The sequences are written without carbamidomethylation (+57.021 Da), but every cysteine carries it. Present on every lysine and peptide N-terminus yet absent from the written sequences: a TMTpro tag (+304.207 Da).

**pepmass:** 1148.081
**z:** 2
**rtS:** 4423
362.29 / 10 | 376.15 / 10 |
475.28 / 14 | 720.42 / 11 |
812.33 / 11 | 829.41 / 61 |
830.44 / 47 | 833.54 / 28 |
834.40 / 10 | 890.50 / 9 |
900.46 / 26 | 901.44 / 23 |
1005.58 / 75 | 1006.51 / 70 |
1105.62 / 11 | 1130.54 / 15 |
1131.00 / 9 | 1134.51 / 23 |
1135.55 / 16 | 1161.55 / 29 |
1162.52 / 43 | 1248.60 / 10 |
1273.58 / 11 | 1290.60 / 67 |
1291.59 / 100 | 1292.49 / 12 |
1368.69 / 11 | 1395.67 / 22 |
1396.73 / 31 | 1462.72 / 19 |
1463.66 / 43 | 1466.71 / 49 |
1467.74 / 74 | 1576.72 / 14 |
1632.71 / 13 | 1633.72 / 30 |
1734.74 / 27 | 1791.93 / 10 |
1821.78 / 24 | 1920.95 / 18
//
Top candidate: GLSTGLGDEGGFAPNLESNR [0.99]
PTMs: only the fixed ones; Calculated monoisotopic mass: 2294.1463 Da; Explained intensity: 46%; Backbone bonds with an ion: 12 of 19; Source protein: Enolase (eno, A0A291Q9C5); Protein's organism: Streptomyces formicae; Neutral mass: 2294.147 Da; Order not fixed by the main ion series: S3-T4, P14-E17, S18-R20
Assigned peaks: {"b1": 362.29, "y3": 376.15, "b2": 475.28, "b5": 720.42, "y7-NH3": 812.33, "y7": 829.41, "b6": 833.54, "b6 M+1": 834.40, "b7": 890.50, "y8": 900.46, "b8": 1005.58, "b9": 1134.51, "b9 M+1": 1135.55, "y11": 1161.55, "b11": 1248.60, "y12-NH3": 1273.58, "y12": 1290.60, "b12": 1395.67, "y14": 1462.72, "b13": 1466.71, "y16": 1632.71}

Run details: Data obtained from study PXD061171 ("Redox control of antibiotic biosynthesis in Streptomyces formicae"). Sample species: Streptomyces formicae. Recorded for this sample: material: whole-cell biomass; medium: SFM agar; time: 5 days growth. Proteolysis was carried out with trypsin. Tandem mass spectra were obtained on Orbitrap Eclipse by means of CID fragmentation. Expect fragment mass errors of up to 0.5 m/z.